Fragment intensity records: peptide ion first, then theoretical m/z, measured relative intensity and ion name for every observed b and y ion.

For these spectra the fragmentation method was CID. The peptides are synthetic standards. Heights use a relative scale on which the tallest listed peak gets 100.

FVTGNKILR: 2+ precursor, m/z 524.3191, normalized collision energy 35
(401.287) 100.0 "y3"
(801.494) 71.0 "y7"
(700.446) 21.0 "y6"
(450.785) 18.0 "y8(2+)"
(247.144) 11.0 "b2"
(288.203) 5.0 "y2"
(643.425) 5.0 "y5"
(175.119) 4.0 "y1"
(529.382) 4.0 "y4"
(348.192) 3.0 "b3"
(350.727) 3.0 "y6(2+)"
(873.519) 3.0 "b8"
(322.216) 2.0 "y5(2+)"
(760.435) 2.0 "b7"

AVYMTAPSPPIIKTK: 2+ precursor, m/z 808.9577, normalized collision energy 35
(980.614) 100.0 "y9"
(1051.651) 22.0 "y10"
(1152.699) 16.0 "y11"
(723.905) 13.0 "y13(2+)"
(796.529) 12.0 "y7"
(637.301) 10.0 "b6"
(642.373) 6.0 "y12(2+)"
(734.354) 6.0 "b7"
(773.439) 6.0 "y14(2+)"
(489.340) 5.0 "y4"
(566.264) 4.0 "b5"
(735.905) 4.0 "b14(2+)"
(883.561) 4.0 "y8"
(1283.739) 4.0 "y12"
(1470.802) 4.0 "b14"
(334.176) 3.0 "b3"
(376.255) 3.0 "y3"
(699.476) 3.0 "y6"
(1128.576) 3.0 "b11"
(1241.660) 3.0 "b12"
(398.768) 2.0 "y7(2+)"
(490.811) 2.0 "y9(2+)"
(576.853) 2.0 "y11(2+)"
(602.424) 2.0 "y5"
(685.381) 2.0 "b13(2+)"
(248.160) 1.0 "y2"
(442.284) 1.0 "y8(2+)"
(465.217) 1.0 "b4"
(526.329) 1.0 "y10(2+)"
(821.386) 1.0 "b8"
(918.439) 1.0 "b9"
(1015.492) 1.0 "b10"
(1369.755) 1.0 "b13"

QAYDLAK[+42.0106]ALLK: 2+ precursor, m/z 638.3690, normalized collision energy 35
(685.461) 100.0 "y6"
(614.424) 68.0 "y5"
(574.340) 53.0 "y10(2+)"
(444.318) 44.0 "y4"
(1076.635) 35.0 "y9"
(913.572) 33.0 "y8"
(798.545) 25.0 "y7"
(260.197) 23.0 "y2"
(373.281) 18.0 "y3"
(538.821) 14.0 "y9(2+)"
(1129.625) 14.0 "b10"
(1016.541) 12.0 "b9"
(591.277) 8.0 "b5"
(662.314) 8.0 "b6"
(363.166) 7.0 "b3"
(832.420) 7.0 "b7"
(903.457) 6.0 "b8"
(200.103) 4.0 "b2"
(478.193) 4.0 "b4"
(457.289) 2.0 "y8(2+)"
(565.316) 2.0 "b10(2+)"
(1147.672) 2.0 "y10"
(399.776) 1.0 "y7(2+)"

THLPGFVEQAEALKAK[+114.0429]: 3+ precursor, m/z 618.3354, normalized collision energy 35
(540.777) 100.0 "b10(2+)"
(573.372) 96.0 "y4"
(644.409) 90.0 "y5"
(773.452) 86.0 "y6"
(460.288) 84.0 "y3"
(751.404) 75.0 "y13(2+)"
(640.817) 70.0 "b12(2+)"
(807.946) 70.0 "y14(2+)"
(697.359) 67.0 "b13(2+)"
(752.409) 66.0 "b7"
(796.925) 64.0 "b15(2+)"
(605.299) 51.0 "b11(2+)"
(600.833) 48.0 "y10(2+)"
(844.489) 45.0 "y7"
(505.259) 40.0 "b9(2+)"
(352.198) 37.0 "b3"
(261.156) 33.0 "y1"
(332.193) 29.0 "y2"
(441.229) 29.0 "b8(2+)"
(653.341) 27.0 "b6"
(881.452) 24.0 "b8"
(486.777) 22.0 "y8(2+)"
(551.299) 18.0 "y9(2+)"
(761.407) 18.0 "b14(2+)"
(239.114) 16.0 "b2"
(422.748) 16.0 "y7(2+)"
(1009.510) 14.0 "b9"
(376.708) 13.0 "b7(2+)"
(506.272) 12.0 "b5"
(702.878) 9.0 "y12(2+)"
(876.476) 9.0 "y15(2+)"
(449.251) 8.0 "b4"
(1393.711) 8.0 "b13"
(387.229) 7.0 "y6(2+)"
(674.367) 7.0 "y11(2+)"
(972.547) 6.0 "y8"
(1080.547) 6.0 "b10"
(322.708) 3.0 "y5(2+)"
(1101.590) 3.0 "y9"
(225.129) 2.0 "b4(2+)"
(253.640) 2.0 "b5(2+)"
(327.174) 2.0 "b6(2+)"
(1280.627) 2.0 "b12"
(287.190) 1.0 "y4(2+)"
(1209.590) 1.0 "b11"

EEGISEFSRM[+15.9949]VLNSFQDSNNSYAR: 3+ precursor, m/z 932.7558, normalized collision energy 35
(1054.455) 100.0 "y9"
(1184.535) 70.0 "y20(2+)"
(811.369) 69.0 "y7"
(798.372) 51.0 "b14(2+)"
(926.396) 42.0 "y8"
(1036.965) 40.0 "b18(2+)"
(993.449) 33.0 "b17(2+)"
(697.835) 32.0 "b12(2+)"
(724.337) 32.0 "y6"
(1201.523) 30.0 "y10"
(496.251) 28.0 "y4"
(1151.008) 27.0 "b20(2+)"
(1288.555) 27.0 "y11"
(641.293) 26.0 "b11(2+)"
(754.856) 25.0 "b13(2+)"
(610.294) 23.0 "y5"
(1076.497) 23.0 "y18(2+)"
(1402.598) 23.0 "y12"
(1394.662) 22.0 "b12"
(1269.588) 20.0 "y22(2+)"
(1281.578) 20.0 "b11"
(1311.574) 20.0 "b23(2+)"
(758.345) 19.0 "y13(2+)"
(701.803) 18.0 "y12(2+)"
(871.906) 17.0 "b15(2+)"
(1093.987) 16.0 "b19(2+)"
(879.373) 14.0 "b8"
(409.219) 13.0 "y3"
(601.265) 13.0 "y10(2+)"
(645.273) 12.0 "b6"
(881.397) 11.0 "y15(2+)"
(792.341) 10.0 "b7"
(807.879) 10.0 "y14(2+)"
(1508.705) 9.0 "b13"
(518.241) 8.0 "b9(2+)"
(591.758) 8.0 "b10(2+)"
(527.731) 7.0 "y9(2+)"
(644.781) 7.0 "y11(2+)"
(1002.963) 7.0 "y17(2+)"
(1035.474) 7.0 "b9"
(1182.510) 7.0 "b10"
(429.198) 5.0 "b4"
(1194.524) 5.0 "b21(2+)"
(1515.682) 5.0 "y13"
(1742.805) 5.0 "b15"
(316.114) 4.0 "b3"
(959.447) 4.0 "y16(2+)"
(1141.019) 4.0 "y19(2+)"
(1276.056) 4.0 "b22(2+)"
(1334.109) 4.0 "y23(2+)"
(1595.737) 4.0 "b14"
(1241.077) 3.0 "y21(2+)"
(463.702) 2.0 "y8(2+)"
(516.230) 2.0 "b5"

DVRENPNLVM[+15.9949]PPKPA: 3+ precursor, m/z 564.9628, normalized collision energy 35
(469.738) 100.0 "b8(2+)"
(519.272) 92.0 "b9(2+)"
(656.344) 89.0 "y6"
(509.308) 73.0 "y5"
(592.790) 73.0 "b10(2+)"
(755.412) 56.0 "y7"
(753.890) 40.0 "b13(2+)"
(540.299) 25.0 "y10(2+)"
(328.675) 24.0 "y6(2+)"
(378.210) 19.0 "y7(2+)"
(413.196) 19.0 "b7(2+)"
(614.289) 17.0 "b5"
(938.469) 17.0 "b8"
(1037.537) 10.0 "b9"
(868.496) 9.0 "y8"
(187.108) 8.0 "y2"
(255.158) 8.0 "y5(2+)"
(1184.573) 8.0 "b10"
(825.385) 7.0 "b7"
(412.255) 5.0 "y4"
(434.752) 4.0 "y8(2+)"
(739.893) 3.0 "y13(2+)"
(356.175) 2.0 "b6(2+)"
(371.204) 2.0 "b3"
(491.773) 2.0 "y9(2+)"
(500.246) 2.0 "b4"
(689.843) 2.0 "b12(2+)"
(802.417) 2.0 "b14(2+)"
(597.321) 1.0 "y11(2+)"
(641.316) 1.0 "b11(2+)"
(982.539) 1.0 "y9"

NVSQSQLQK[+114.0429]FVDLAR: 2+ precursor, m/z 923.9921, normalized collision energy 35
(817.436) 100.0 "y13(2+)"
(866.971) 75.0 "y14(2+)"
(720.404) 53.0 "y6"
(474.267) 48.0 "y4"
(962.542) 37.0 "y7"
(1090.600) 37.0 "y8"
(1203.684) 34.0 "y9"
(1418.775) 28.0 "y11"
(359.240) 26.0 "y3"
(573.336) 22.0 "y5"
(1373.717) 19.0 "b11"
(1127.580) 18.0 "b9"
(1331.743) 16.0 "y10"
(709.891) 14.0 "y11(2+)"
(757.384) 14.0 "b7"
(1488.744) 14.0 "b12"
(773.920) 11.0 "y12(2+)"
(1274.649) 11.0 "b10"
(885.442) 9.0 "b8"
(1672.865) 9.0 "b14"
(1601.828) 7.0 "b13"
(1633.866) 7.0 "y13"
(516.241) 5.0 "b5"
(644.300) 5.0 "b6"
(666.375) 4.0 "y10(2+)"
(1546.834) 4.0 "y12"
(429.209) 2.0 "b4"
(637.828) 2.0 "b10(2+)"
(687.362) 2.0 "b11(2+)"
(801.418) 2.0 "b13(2+)"
(301.151) 1.0 "b3"
(602.346) 1.0 "y9(2+)"
(836.936) 1.0 "b14(2+)"

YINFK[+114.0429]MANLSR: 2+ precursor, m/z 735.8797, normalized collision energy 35
(597.806) 100.0 "y9(2+)"
(691.356) 88.0 "y6"
(933.493) 58.0 "y7"
(560.315) 54.0 "y5"
(489.278) 45.0 "y4"
(1080.562) 35.0 "y8"
(1194.605) 31.0 "y9"
(780.404) 23.0 "b5"
(391.198) 21.0 "b3"
(540.785) 21.0 "y8(2+)"
(982.482) 21.0 "b7"
(375.235) 17.0 "y3"
(911.444) 17.0 "b6"
(262.151) 16.0 "y2"
(1209.609) 14.0 "b9"
(654.348) 11.0 "y10(2+)"
(467.250) 10.0 "y7(2+)"
(538.266) 9.0 "b4"
(277.155) 8.0 "b2"
(1096.524) 7.0 "b8"
(1296.641) 6.0 "b10"
(605.308) 1.0 "b9(2+)"